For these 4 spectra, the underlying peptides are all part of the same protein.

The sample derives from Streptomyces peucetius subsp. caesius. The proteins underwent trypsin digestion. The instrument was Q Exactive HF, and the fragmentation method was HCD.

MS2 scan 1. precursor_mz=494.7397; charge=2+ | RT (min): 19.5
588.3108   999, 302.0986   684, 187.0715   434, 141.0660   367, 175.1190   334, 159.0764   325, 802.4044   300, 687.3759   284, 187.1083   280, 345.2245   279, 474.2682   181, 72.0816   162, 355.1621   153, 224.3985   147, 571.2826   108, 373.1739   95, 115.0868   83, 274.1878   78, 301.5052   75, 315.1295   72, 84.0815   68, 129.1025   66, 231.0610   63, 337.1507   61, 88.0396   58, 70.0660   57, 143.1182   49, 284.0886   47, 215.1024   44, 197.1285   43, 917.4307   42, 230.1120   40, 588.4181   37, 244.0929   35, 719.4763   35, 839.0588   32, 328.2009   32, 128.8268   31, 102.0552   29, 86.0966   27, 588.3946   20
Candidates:
* ADDVNEAVR	secure
Ion assignments: y5 588.3108; b3 302.0986; b2 187.0715; y1 175.1190; a2 159.0764; y7 802.4044; y6 687.3759; internal-DV-CO 187.1083; y3 345.2245; y4 474.2682; immonium V 72.0816; y5-NH3 571.2826; y2 274.1878; internal-NEA 315.1295; internal-DD 231.0610; immonium D 88.0396; b3-H2O 284.0886; internal-DV 215.1024; y8 917.4307; internal-NE 244.0929; y3-NH3 328.2009; immonium E 102.0552

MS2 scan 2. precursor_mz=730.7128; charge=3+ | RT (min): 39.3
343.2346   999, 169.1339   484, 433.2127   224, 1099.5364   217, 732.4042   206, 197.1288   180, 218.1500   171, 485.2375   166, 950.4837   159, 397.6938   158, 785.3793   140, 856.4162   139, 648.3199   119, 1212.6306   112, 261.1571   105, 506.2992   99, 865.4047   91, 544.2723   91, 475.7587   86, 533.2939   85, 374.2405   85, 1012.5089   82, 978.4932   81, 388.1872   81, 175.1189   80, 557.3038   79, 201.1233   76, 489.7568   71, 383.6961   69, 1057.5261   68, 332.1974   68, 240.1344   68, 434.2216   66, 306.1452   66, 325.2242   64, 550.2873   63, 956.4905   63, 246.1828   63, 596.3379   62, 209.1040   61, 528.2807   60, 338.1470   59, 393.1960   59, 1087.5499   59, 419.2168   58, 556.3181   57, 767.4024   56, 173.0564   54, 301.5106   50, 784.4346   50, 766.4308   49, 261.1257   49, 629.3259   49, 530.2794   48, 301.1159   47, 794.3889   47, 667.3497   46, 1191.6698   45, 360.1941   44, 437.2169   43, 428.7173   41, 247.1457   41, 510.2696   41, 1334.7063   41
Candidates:
* GDQKVEHAIISGVAHDVSEAK	secure
Ion assignments: b8²⁺ 433.2127; y11 1099.5364; y2 218.1500; b7²⁺ 397.6938; y7 785.3793; y8 856.4162; y6 648.3199; y12 1212.6306; b8 865.4047; y5 533.2939; y10 1012.5089; b9 978.4932; y2-NH3 201.1233; b9²⁺ 489.7568; y4 434.2216; y4-NH3²⁺ 209.1040; b5 528.2807; internal-EHA 338.1470; y7²⁺ 393.1960; y15²⁺ 767.4024; b2 173.0564; b3 301.1159; b7 794.3889; internal-VEHA 437.2169; y8²⁺ 428.7173; b5-H2O 510.2696; b13 1334.7063

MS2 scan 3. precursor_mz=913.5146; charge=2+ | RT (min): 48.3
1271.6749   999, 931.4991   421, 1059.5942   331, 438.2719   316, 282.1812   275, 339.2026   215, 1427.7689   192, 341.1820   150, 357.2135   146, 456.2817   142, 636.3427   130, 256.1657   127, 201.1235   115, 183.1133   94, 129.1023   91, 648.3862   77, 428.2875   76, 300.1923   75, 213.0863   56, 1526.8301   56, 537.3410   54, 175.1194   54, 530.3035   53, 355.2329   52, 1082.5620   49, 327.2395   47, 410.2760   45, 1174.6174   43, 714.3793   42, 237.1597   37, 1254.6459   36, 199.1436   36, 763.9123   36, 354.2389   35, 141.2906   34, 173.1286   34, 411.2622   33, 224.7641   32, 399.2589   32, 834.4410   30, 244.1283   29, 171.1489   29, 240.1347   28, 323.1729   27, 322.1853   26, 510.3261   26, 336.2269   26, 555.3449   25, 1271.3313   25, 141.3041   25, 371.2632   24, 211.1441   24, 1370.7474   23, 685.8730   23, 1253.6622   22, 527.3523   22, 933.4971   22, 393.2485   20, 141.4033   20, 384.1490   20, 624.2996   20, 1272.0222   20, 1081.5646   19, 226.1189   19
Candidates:
* VTVVGVPDKPGEAAAIFR	secure
Ion assignments: y12 1271.6749; y9 931.4991; y10 1059.5942; b5-H2O 438.2719; b3-H2O 282.1812; y14 1427.7689; internal-PDK 341.1820; internal-TVVG 357.2135; b5 456.2817; y12²⁺ 636.3427; internal-VVG 256.1657; b2 201.1235; b2-H2O 183.1133; y6 648.3862; a5 428.2875; b3 300.1923; internal-PD 213.0863; y15 1526.8301; b6-H2O 537.3410; y1 175.1194; y10²⁺ 530.3035; internal-VVGV 355.2329; y11 1174.6174; y14²⁺ 714.3793; y12-NH3 1254.6459; internal-VV 199.1436; y15²⁺ 763.9123; a2 173.1286; b4 399.2589; y8 834.4410; internal-DK 244.1283; internal-VV-CO 171.1489; y2 322.1853; b6 555.3449; a4 371.2632; y13 1370.7474; y13²⁺ 685.8730; y12-H2O 1253.6622; a6 527.3523; internal-PDKPGE 624.2996

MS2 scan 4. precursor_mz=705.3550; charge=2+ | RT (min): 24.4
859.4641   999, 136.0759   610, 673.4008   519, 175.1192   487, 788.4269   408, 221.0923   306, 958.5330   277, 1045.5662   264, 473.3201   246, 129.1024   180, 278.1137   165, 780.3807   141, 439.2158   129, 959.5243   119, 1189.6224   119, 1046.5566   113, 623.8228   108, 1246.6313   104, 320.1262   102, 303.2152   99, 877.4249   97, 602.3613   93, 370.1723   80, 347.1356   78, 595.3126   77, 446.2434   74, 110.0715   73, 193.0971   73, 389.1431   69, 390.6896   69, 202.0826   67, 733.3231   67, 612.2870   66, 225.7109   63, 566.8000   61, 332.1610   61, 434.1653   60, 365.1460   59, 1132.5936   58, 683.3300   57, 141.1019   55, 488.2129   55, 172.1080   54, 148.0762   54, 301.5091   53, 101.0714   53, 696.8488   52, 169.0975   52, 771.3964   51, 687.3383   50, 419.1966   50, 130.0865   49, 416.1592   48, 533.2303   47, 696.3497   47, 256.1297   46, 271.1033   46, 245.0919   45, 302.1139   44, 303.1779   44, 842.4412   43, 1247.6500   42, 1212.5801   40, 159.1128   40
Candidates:
* YGGSSVADAEGIKR	secure
Ion assignments: y8 859.4641; immonium Y 136.0759; y6 673.4008; y1 175.1192; y7 788.4269; b2 221.0923; y9 958.5330; y10 1045.5662; y4 473.3201; b3 278.1137; y12 1189.6224; y13²⁺ 623.8228; y13 1246.6313; y2 303.2152; y5 602.3613; b4-H2O 347.1356; y12²⁺ 595.3126; a2 193.0971; internal-GGS 202.0826; y11²⁺ 566.8000; b5-H2O 434.1653; b4 365.1460; y11 1132.5936; parent-NH3²⁺ 696.8488; y7-NH3 771.3964; b6-H2O 533.2303; parent-H2O²⁺ 696.3497; y8-NH3 842.4412

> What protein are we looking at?
Aspartokinase (OGH68_19855, A0ABY6I924).

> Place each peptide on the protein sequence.
YGGSSVADAEGIKR (8-21), GDQKVEHAIISGVAHDVSEAK (247-267), VTVVGVPDKPGEAAAIFR (268-285), ADDVNEAVR (392-400).

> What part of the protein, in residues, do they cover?
Coverage = 62/423 residues = 15%.